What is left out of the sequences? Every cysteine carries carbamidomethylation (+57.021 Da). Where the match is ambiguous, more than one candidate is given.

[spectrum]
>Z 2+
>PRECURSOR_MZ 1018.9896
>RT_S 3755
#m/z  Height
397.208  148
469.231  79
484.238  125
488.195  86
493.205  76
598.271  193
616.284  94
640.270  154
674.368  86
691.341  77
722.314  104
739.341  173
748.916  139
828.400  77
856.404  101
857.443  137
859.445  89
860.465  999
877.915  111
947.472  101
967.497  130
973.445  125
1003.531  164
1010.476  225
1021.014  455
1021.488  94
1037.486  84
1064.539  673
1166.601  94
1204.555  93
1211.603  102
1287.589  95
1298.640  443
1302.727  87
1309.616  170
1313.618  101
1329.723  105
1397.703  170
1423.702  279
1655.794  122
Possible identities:
* NYSQFVSFPIYTWQEK (highly likely)
Modified residues: none
Formula: C98H133N21O27
Monoisotopic mass: 2035.9680 Da
Error: -1.6 ppm
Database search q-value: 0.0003
Residues the ladder does not order: N1-Q4, I10-Y11, T12-K16
Marked peaks:
691.34: y5
967.50: y7
1064.54: y8
1211.60: y9
1298.64: y10
1397.70: y11
493.21: b4
640.27: b5
739.34: b6
973.45: b8
1655.79: y13-NH3
828.40: y13-NH3^2
722.31: b6-NH3
1010.48: precursor-NH3^2

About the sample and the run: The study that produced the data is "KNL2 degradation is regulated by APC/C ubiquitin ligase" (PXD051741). The sample material stems from Arabidopsis thaliana. Recorded for this sample: extract: IgG bead affinity purification, in-gel tryptic digest. The digest was prepared with trypsin. Instrument for these spectra: maXis.